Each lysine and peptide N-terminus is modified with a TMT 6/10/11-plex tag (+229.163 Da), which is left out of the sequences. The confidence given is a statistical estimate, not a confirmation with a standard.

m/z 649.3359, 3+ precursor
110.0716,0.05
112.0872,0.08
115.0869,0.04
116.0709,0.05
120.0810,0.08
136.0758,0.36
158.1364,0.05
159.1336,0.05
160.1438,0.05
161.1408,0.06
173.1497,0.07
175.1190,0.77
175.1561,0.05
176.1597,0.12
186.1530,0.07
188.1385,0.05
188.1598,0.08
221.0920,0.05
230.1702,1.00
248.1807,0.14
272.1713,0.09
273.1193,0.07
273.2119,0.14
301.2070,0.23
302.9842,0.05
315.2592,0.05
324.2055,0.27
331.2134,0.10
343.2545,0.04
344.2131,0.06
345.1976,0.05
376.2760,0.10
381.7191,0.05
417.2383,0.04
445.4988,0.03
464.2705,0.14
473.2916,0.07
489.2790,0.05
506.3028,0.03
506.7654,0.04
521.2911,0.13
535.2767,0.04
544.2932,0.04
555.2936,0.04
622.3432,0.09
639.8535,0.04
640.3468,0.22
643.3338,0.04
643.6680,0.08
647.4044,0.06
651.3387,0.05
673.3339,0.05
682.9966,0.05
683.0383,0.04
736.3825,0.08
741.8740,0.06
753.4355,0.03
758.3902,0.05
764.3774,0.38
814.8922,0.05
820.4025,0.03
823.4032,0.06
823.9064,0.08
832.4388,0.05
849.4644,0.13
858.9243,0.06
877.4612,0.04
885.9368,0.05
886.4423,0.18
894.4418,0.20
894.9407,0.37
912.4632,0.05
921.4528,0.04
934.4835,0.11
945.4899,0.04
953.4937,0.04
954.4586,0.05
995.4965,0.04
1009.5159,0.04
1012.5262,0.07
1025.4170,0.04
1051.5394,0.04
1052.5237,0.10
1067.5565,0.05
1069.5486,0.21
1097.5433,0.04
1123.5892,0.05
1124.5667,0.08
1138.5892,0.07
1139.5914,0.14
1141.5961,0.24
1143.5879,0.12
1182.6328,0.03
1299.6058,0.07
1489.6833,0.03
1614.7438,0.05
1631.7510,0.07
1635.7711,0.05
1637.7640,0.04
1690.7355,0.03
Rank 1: AYGENIGYSDKDR
Conf.: 99%
Mods: only the fixed ones
Chemical formula: C79[13C]8H134N20[15N]2O28
Calculated mass: 1944.9947 Da
Error: -4.5 ppm
Matched intensity: 55%
Measured neutral mass: 1944.986 Da
Fragment matches: [(112.0872, "immonium R-NH3"), (136.0758, "immonium Y"), (175.1190, "y1"), (221.0920, "internal YG"), (230.1702, "intact tag"), (273.1193, "y2-NH3"), (273.2119, "a1"), (301.2070, "b1"), (324.2055, "y3++"), (381.7191, "y4++"), (464.2705, "b2"), (473.2916, "internal DK"), (506.7654, "y6++"), (521.2911, "b3"), (535.2767, "y7++"), (643.3338, "parent-H2O+++"), (643.6680, "parent-NH3+++"), (647.4044, "y3"), (736.3825, "a5"), (741.8740, "y11++"), (764.3774, "b5"), (814.8922, "y12-NH3++"), (823.4032, "y12++"), (823.9064, "y12++ 13C"), (832.4388, "y5-NH3"), (849.4644, "y5"), (877.4612, "b6"), (886.4423, "b12++"), (934.4835, "b7"), (995.4965, "y6-NH3"), (1012.5262, "y6"), (1051.5394, "y7-H2O"), (1052.5237, "y7-NH3"), (1069.5486, "y7"), (1097.5433, "b8"), (1182.6328, "y8"), (1299.6058, "b10")]
Likely interfering peptide: NAEEFTK [z=2] - y1 376.2760, b3 544.2932, b4 673.3339, y4 753.4355, b5 820.4025, b6 921.4528

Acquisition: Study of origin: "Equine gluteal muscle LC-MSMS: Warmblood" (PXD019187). Sampled organism(s): Equus caballus. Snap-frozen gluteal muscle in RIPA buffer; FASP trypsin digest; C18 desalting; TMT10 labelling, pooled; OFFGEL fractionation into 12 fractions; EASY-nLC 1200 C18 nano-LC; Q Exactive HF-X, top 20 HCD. Sample conditions: strain: Warmblood; material: gluteus medius muscle; mixed groups: myofibrillar myopathy and control horses in one TMT10 set; extract: RIPA buffer protein extract, tryptic peptides. Cleaved with trypsin.